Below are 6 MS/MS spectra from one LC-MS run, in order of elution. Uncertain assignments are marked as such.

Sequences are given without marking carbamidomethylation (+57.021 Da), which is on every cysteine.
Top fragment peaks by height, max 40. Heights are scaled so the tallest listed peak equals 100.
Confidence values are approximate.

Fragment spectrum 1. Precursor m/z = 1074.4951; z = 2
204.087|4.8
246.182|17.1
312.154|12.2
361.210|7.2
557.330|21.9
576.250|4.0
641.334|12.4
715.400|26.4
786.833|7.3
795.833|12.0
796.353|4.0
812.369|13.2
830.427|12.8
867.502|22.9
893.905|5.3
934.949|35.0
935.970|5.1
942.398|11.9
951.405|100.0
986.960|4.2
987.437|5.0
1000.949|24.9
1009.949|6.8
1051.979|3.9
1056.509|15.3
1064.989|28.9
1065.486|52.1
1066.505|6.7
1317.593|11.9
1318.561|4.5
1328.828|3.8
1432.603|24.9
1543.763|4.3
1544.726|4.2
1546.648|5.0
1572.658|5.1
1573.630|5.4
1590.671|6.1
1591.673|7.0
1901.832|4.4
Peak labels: y2+ +VK 246.182; y3+ +D 361.210; y5+ +PV 557.330; y7+ +GT 715.400; y8+ +D 830.427; y14+ 1543.763; y17++ +STH 934.949; b9+ 1065.486; b12+ +HDD 1432.603; b14+ +GT 1590.671; b14++ 795.833; b16++ +PV 893.905; b17+ +D 1901.832; b17++ 951.405; b18++ +V 1000.949; b14-H2O+ 1572.658; b14-NH3+ 1573.630; b14-H2O++ 786.833; b17-H2O++ 942.398; parent-H2O++ 1064.989; internal-PVD 312.154; b14+ isotope 1591.673
Candidate peptides:
* YDSTHGTFRHDDGTPVDVK picked at isotope +1 99%
Chemical formula: C92H135N27O33

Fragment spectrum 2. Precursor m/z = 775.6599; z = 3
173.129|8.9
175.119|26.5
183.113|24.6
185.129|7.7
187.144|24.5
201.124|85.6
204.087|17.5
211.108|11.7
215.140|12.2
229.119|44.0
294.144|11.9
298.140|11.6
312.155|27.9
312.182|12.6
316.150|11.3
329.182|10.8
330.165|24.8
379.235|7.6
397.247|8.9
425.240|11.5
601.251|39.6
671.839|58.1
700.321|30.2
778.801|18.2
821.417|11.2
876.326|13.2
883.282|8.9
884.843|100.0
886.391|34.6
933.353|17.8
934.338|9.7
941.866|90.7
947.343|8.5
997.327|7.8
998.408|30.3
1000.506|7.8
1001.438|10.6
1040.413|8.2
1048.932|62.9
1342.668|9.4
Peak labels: y1+ +R 175.119; y2+ +H 312.182; y4+ +CE 601.251; y5+ +V 700.321; y14++ 884.843; y15++ +N 941.866; y16++ +I 998.408; y17++ +T 1048.932; b2+ +EV 229.119; b3+ +T 330.165; y14-NH3++ 876.326; y15-NH3++ 933.353; y17-NH3++ 1040.413; b2-H2O+ 211.108; b3-H2O+ 312.155; b4-H2O+ 425.240; a2+ 201.124; internal-TI-CO 187.144; internal-TI 215.140; internal-TIN 329.182
Candidate peptides:
* EVTINPDTTCGNDWVCEHR with a sodium ion in place of a proton (+21.982 Da); the site is not settled 90%

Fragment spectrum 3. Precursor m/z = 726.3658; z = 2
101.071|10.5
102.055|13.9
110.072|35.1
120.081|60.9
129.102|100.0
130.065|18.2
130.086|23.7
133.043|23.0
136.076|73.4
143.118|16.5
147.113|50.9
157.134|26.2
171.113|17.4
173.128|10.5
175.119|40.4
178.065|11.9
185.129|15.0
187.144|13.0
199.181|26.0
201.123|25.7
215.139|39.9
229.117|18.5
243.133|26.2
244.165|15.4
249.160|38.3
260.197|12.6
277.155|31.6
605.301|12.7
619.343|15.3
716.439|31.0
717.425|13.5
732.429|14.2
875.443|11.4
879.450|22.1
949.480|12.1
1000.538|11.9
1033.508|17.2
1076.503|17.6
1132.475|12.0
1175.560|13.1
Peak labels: y1+ +K 147.113; y2+ +P 244.165; y1-H2O+ 129.102; y1-NH3+ 130.086; a2+ 199.181; Y immonium 136.076
Candidate peptides:
* LIDDGYVGGGM(+15.99)IPK picked at isotope +1 25%

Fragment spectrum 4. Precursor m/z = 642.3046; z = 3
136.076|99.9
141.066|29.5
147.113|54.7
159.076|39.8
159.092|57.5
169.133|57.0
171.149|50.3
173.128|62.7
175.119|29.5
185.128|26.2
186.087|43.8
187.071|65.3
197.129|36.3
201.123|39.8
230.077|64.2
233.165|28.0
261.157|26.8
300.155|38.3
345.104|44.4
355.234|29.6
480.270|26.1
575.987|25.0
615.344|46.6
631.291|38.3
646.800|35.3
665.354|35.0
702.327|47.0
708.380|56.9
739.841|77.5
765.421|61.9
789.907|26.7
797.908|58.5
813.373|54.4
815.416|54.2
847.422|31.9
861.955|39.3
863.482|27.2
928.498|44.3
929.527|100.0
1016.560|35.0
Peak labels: y1+ +K 147.113; y2+ +N 261.157; y12++ 646.800; y13++ +W 739.841; y14++ +F 813.373; b2+ +GE 187.071; b3+ +L 300.155; a2+ 159.076; W immonium 159.092
Candidate peptides:
* GELFWDN(+0.98)GETKDTVANK 65%

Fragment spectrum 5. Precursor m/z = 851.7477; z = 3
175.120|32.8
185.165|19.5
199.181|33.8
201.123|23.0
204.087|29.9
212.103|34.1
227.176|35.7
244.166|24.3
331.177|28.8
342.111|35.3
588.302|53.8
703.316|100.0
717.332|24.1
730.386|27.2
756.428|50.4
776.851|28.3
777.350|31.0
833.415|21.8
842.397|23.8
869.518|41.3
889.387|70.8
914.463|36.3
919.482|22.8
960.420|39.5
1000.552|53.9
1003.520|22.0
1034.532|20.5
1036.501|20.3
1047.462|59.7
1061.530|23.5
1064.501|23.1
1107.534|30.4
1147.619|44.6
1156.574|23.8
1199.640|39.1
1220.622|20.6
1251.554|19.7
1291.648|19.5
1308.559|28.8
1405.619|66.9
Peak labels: y6+ 588.302; y7+ +E 717.332; y9+ +GD 889.387; y10+ +A 960.420; y11+ +S 1047.462; y13+ +GF 1251.554; y14+ +G 1308.559; y15+ +P 1405.619; y15++ 703.316; y16++ +F 776.851; b7+ 756.428; b8+ +I 869.518; b9+ +M 1000.552; b10+ +F 1147.619; y2-NH3+ 201.123; internal-II-CO 199.181; internal-PGG 212.103; internal-II 227.176; y16++ isotope 777.350
Candidate peptides:
* AIDKSQIIMFPGGFSAGDEPEGSAK picked at isotope +1 90%
Chemical formula: C112H174N28O38S

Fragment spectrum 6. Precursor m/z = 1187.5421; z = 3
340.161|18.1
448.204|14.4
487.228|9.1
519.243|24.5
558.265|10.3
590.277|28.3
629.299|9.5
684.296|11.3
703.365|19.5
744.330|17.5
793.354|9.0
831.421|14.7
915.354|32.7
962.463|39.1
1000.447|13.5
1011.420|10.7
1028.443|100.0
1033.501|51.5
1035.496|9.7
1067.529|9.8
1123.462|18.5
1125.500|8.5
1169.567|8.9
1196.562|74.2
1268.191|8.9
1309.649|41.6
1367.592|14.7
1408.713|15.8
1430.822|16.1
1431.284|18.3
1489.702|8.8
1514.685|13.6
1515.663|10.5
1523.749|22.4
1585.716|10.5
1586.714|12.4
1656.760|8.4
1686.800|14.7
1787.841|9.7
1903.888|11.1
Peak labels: y4+ 448.204; y5+ +A 519.243; y6+ +A 590.277; y7+ +L 703.365; y8+ +Q 831.421; y9+ +M 962.463; y10+ +A 1033.501; y11+ +Y 1196.562; y12+ +L 1309.649; y13+ +V 1408.713; y14+ +D 1523.749; y15+ +Y 1686.800; y16+ +T 1787.841; b9+ 915.354; b10+ +I 1028.443; b11+ +P 1125.500; b13+ +NQ 1367.592; b13++ 684.296; b14+ +F 1514.685; b15+ +A 1585.716; b15++ 793.354; b16+ +A 1656.760; b10-NH3+ 1011.420; a10+ 1000.447; internal-PNQ 340.161; internal-PNQF 487.228; internal-PNQFA 558.265; b15+ isotope 1586.714
Candidate peptides:
* AYGDAHNGEIPNQFAADTYDVLYAMQLAADDAK picked at isotope +2 99%
Chemical formula: C156H228N40O54S

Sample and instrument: The digesting enzyme was trypsin.